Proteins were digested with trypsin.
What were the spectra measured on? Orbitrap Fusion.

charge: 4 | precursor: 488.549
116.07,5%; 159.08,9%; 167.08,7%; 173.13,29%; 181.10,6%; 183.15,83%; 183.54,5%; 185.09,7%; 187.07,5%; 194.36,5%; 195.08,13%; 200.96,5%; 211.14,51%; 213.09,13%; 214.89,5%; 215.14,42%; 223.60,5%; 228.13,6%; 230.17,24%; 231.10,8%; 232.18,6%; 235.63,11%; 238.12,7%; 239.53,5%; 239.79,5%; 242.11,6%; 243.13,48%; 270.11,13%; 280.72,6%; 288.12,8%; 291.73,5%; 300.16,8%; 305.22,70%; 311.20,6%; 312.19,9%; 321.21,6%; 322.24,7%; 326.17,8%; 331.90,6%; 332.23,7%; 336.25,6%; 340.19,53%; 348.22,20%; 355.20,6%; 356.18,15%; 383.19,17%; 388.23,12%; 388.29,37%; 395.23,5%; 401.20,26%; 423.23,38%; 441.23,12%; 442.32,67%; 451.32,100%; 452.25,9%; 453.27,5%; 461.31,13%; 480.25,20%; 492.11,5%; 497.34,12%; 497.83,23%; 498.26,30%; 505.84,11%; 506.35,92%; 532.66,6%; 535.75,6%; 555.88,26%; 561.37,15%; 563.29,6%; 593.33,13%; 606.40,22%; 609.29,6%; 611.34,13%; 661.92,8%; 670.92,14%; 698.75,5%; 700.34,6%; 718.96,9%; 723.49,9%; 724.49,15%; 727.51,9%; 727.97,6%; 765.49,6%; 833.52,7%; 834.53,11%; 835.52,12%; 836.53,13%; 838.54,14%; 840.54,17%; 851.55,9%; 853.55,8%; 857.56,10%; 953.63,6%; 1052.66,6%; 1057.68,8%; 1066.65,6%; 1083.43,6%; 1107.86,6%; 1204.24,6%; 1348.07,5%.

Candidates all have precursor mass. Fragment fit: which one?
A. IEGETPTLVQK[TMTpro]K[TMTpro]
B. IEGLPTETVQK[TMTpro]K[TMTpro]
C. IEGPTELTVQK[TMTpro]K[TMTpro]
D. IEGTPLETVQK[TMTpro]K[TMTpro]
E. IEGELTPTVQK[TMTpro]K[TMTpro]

D, that is, IEGTPLETVQK[TMTpro]K[TMTpro].

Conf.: very high
Identified fragments:
m/z 215.14: a2
m/z 243.13: b2
m/z 270.11: int EGT-H2O
m/z 288.12: int EGT
m/z 300.16: b3
m/z 305.22: intact tag
m/z 312.19: int TPL
m/z 340.19: int PLE
m/z 383.19: b4-H2O
m/z 401.20: b4
m/z 441.23: int TPLE
m/z 442.32: y2²⁺
m/z 451.32: y1
m/z 480.25: b5-H2O
m/z 497.83: y3-NH3²⁺
m/z 498.26: b5
m/z 506.35: y3²⁺
m/z 555.88: y4²⁺
m/z 593.33: b6-H2O
m/z 606.40: y5²⁺
m/z 611.34: b6
m/z 661.92: y6-H2O²⁺
m/z 670.92: y6²⁺